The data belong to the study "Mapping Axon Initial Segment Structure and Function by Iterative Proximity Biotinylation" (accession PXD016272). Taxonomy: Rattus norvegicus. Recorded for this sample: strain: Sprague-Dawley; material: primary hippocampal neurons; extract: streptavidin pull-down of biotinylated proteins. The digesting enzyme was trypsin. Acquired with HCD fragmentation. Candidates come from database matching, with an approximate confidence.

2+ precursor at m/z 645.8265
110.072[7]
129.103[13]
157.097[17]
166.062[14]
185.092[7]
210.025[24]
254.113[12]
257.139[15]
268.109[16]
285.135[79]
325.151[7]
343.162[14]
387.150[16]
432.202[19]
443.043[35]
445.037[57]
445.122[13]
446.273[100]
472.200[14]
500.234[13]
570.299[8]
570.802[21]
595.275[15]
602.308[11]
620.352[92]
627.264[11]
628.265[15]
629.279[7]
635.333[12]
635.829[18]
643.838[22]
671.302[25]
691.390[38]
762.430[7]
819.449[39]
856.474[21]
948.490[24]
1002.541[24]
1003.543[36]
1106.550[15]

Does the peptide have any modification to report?
No modification to report.

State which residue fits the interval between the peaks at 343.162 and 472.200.
The two peaks differ by 129.038; this matches glutamate (E), residue mass 129.043.

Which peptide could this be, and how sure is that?
SPSAEGAAPPPGPR (99%)

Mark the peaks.
620.352  y6
691.390  y7
762.430  y8
819.449  y9
948.490  y10
1106.550  y12
602.308  y13^2+
185.092  b2
343.162  b4
472.200  b5
671.302  b8
254.113  b3-H2O
325.151  b4-H2O
157.097  a2

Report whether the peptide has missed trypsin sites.
None present.

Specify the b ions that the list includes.
b2, b4, b5 and b8.